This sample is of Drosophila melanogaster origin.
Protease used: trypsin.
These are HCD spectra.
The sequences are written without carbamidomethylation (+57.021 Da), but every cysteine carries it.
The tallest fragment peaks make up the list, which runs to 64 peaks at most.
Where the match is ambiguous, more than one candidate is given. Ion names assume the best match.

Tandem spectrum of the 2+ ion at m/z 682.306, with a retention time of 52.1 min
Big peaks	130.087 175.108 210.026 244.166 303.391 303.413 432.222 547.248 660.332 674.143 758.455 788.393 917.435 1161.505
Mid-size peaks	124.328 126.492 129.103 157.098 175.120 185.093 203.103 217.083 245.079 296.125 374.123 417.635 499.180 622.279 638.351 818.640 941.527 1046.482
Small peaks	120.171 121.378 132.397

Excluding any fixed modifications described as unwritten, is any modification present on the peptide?
No, nothing to report.

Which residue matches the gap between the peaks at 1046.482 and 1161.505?
Observed 115.023, residue mass 115.027, matched to aspartate (D).

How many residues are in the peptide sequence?
Peptide length = 11 residues.

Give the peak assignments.
1161.505 is y9 | 547.248 is y4 | 660.332 is y5 | 917.435 is y7 | 788.393 is y6 | 175.108 is a2 | 432.222 is y3 | 1046.482 is y8 | 175.120 is y1 | 203.103 is b2 | 245.079 is internal-DE | 217.083 is internal-TD | 185.093 is b2-18 | 374.123 is internal-DEE

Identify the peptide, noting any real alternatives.
TTDEEQIDQER (0.99)

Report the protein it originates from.
Mitoferrin (mfrn, Q9VAY3), residues 310 to 320.

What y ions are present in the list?
y1, y3, y4, y5, y6, y7, y8 and y9.

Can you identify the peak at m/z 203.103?
m/z: 203.103 | Ion: b2 | Description: the first 2 residues (TT), charge 1+

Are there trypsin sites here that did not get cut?
It has none.